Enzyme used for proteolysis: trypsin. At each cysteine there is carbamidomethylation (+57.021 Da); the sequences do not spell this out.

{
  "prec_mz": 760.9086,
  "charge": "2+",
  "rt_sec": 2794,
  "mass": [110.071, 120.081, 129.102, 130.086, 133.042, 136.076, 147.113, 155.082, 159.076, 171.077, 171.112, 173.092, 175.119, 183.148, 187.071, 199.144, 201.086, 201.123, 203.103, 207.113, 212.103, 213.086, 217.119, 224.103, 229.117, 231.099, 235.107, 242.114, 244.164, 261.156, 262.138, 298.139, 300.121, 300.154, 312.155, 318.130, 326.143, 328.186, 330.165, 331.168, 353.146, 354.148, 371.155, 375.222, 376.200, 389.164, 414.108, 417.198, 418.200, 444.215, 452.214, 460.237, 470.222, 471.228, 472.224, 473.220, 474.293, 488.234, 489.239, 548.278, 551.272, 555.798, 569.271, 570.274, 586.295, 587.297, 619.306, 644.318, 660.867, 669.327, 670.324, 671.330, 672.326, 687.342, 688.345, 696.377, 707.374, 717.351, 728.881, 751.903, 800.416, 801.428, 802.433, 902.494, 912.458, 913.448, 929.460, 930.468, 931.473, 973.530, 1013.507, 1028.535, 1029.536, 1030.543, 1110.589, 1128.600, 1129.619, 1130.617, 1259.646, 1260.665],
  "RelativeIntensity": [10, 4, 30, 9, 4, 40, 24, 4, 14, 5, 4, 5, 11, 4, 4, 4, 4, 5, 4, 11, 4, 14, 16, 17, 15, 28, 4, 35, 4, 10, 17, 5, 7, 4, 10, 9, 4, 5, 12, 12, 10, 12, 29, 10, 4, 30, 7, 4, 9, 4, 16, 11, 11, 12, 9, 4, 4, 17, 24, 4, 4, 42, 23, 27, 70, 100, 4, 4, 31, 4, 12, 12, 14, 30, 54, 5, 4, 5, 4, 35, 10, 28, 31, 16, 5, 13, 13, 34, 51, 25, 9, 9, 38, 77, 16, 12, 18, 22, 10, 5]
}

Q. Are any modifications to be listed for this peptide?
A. No, none.

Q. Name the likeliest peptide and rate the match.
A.
* EAPIHASNVQVLDK - very high, 99%

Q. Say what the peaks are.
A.
| m/z | ion |
|---|---|
| 110.071 | immonium H |
| 129.102 | y_1-H2O |
| 130.086 | y_1-NH3 |
| 147.113 | y_1 |
| 173.092 | a_2 |
| 201.086 | b_2 |
| 262.138 | y_2 |
| 298.139 | b_3 |
| 328.186 | internal VLD |
| 375.222 | y_3 |
| 460.237 | b_9++ |
| 474.293 | y_4 |
| 548.278 | b_5 |
| 555.798 | y_10++ |
| 660.867 | y_12++ |
| 688.345 | b_7-H2O |
| 696.377 | y_13++ |
| 751.903 | p-H2O++ |
| 902.494 | y_8 |
| 973.530 | y_9 |
| 1110.589 | y_10 |

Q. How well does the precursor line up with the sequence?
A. The theoretical value, m/z 760.9070, yields a relative error of +2.1 ppm.